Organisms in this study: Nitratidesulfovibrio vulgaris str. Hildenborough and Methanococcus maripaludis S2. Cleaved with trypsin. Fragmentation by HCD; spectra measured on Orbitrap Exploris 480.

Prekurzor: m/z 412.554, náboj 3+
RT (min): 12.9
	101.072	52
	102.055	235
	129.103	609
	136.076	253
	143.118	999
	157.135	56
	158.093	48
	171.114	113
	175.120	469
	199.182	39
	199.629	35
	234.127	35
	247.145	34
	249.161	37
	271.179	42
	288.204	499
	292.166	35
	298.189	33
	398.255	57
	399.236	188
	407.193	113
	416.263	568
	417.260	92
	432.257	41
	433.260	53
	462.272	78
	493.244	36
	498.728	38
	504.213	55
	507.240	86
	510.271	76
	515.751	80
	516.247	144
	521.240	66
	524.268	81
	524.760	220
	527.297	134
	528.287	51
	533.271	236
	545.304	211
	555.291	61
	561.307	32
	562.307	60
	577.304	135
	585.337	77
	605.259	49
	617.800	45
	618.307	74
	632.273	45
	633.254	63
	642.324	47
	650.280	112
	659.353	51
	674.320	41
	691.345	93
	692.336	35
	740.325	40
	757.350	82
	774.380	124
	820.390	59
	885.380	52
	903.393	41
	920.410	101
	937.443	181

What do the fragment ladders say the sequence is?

Precursor m/z = 412.554, charge = 3+, neutral mass = 1234.640 Da.

Stepping through the y ions from the C-terminus, beginning from water plus a proton (19.018):
y1 175.120: +156.102 = R
y2 288.204: +113.084 = L/I
y3 416.263: +128.059 = Q
y4 545.304: +129.041 = E
y5 659.353: +114.049 = N
y6 774.380: +115.027 = D
y7 937.443: +163.063 = Y
From the last y ion to the intact peptide (MH+): 298.20 = a stretch that the mass alone does not identify

In the b series, reading runs from the N-terminus and begins at a proton (1.007):
b2 171.114: +170.107 = a gap consistent with A + V, or G + L/I
b4 462.272: +291.158 = a gap consistent with K + Y
b5 577.304: +115.032 = D
b6 691.345: +114.041 = N
b7 820.390: +129.045 = E
End of the b ladder to MH+ - H2O: 397.25 = a stretch that the mass alone does not identify

The complement of y 937.443 lies 128.10 from b 171.114: K

These singly charged ions give only part of the sequence: [170.107 Da]KYDNEQLR. L is written for L/I.

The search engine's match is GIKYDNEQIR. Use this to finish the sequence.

Gap 170.107 -> GI (170.106)
The whole peptide comes to 1234.631 Da, against 1234.640 measured.

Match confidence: 99%
Interpreted peaks: 175.120 -> y1; 288.204 -> y2; 416.263 -> y3; 545.304 -> y4; 659.353 -> y5; 774.380 -> y6; 937.443 -> y7; 533.271 -> y8^2+; 171.114 -> b2; 462.272 -> b4; 577.304 -> b5; 691.345 -> b6; 820.390 -> b7; 158.093 -> y1-17; 271.179 -> y2-17; 398.255 -> y3-18; 399.236 -> y3-17; 527.297 -> y4-18; 528.287 -> y4-17; 642.324 -> y5-17; 757.350 -> y6-17; 920.410 -> y7-17; 524.268 -> y8-18^2+; 524.760 -> y8-17^2+; 674.320 -> b6-17; 143.118 -> a2; 292.166 -> internal-KY; 407.193 -> internal-KYD; 521.240 -> internal-KYDN; 101.072 -> imm. Q; 102.055 -> imm. E; 136.076 -> imm. Y